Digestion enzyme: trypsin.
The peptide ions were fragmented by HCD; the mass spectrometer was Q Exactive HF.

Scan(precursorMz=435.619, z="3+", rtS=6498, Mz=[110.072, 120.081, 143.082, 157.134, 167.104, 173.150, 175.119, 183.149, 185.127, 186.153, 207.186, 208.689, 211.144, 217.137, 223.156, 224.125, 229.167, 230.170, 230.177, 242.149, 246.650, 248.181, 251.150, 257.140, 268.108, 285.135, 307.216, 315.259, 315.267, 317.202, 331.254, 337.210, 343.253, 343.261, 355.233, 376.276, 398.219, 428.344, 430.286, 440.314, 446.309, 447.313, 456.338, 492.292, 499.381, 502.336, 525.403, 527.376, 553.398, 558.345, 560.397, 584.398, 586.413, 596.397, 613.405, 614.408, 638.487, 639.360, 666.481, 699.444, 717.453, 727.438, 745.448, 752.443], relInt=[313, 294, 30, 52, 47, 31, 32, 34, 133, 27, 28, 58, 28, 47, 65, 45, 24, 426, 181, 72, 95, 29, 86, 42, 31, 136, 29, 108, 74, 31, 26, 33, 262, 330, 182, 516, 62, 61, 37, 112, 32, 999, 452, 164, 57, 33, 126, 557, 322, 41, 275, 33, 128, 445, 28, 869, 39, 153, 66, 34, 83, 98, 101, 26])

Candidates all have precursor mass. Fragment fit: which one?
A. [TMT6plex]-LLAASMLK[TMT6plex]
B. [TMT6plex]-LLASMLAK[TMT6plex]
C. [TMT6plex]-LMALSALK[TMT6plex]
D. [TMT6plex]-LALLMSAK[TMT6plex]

Candidate B. The b and y ion matches total 4 for A, 8 for B, 4 for C and 4 for D.

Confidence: 0.99
Assigned peaks:
y1	376.276
y2	447.313
y3	560.397
b1	343.253
b2	456.338
b3	527.376
b4	614.408
b5	745.448
y2-17	430.286
b4-18	596.397
b5-18	727.438
a1	315.259
a2	428.344
a3	499.381
a4	586.413
a5	717.453
int. LA-28	157.134
int. LA	185.127
whole tag	230.170